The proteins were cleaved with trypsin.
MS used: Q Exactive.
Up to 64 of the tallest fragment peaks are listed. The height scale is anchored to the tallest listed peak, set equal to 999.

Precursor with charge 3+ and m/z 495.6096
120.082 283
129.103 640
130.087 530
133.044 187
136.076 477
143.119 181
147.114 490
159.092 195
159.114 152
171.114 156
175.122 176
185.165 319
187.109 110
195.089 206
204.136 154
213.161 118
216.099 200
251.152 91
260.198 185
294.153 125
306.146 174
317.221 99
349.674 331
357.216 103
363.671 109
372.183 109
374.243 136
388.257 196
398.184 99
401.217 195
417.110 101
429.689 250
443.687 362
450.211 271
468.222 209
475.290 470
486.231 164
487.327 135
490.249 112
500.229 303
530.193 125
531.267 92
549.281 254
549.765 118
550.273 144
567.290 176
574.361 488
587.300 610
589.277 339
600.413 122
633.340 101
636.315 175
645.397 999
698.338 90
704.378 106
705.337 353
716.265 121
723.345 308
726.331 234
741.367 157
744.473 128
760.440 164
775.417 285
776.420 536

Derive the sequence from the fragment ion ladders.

The 3+ precursor at m/z 495.6096 corresponds to a neutral mass of 1483.807 Da.

The y ladder begins at 19.018 (water plus a proton) and is read from the C-terminus:
y1 147.114: +128.096 = K
y2 260.198: +113.084 = L/I
y3 374.243: +114.045 = N
y4 475.290: +101.047 = T
y5 574.361: +99.071 = V
y6 645.397: +71.036 = A
y7 744.473: +99.076 = V
From the last y ion to the whole peptide (MH+): 740.34 = an unassigned stretch

In the b series, reading runs from the N-terminus and begins at a proton (1.007):
b2 195.089: +194.082 = a mass that would fit G + H
b(n) 468.222: +273.133 = a mass that would fit C(+57.02) + L/I
b(n) 567.290: +99.068 = V
b(n) 741.367: +174.077 = possibly S + S

Putting the steps together: (194.082 Da)(273.133 Da)V(174.077 Da)VAVTNLK. This is not a full sequence. Leu and Ile weigh the same, so both are written L.

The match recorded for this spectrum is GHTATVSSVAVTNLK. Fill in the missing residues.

194.082 Da is GH, whose residues add up to 194.080.
273.133 Da is TAT, whose residues add up to 273.132.
174.077 Da is SS, whose residues add up to 174.064.
Peptide mass: 1483.799 Da (calculated).

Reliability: firm, 99%
Marked peaks:
645.397	y6
129.103	y1-H2O
130.087	y1-NH3
147.114	y1
574.361	y5
475.290	y4
723.345	b8-H2O
450.211	b5-H2O
549.281	b6-H2O
468.222	b5
195.089	b2
260.198	y2
567.290	b6
636.315	b7-H2O
741.367	b8
374.243	y3
744.473	y7
357.216	y3-NH3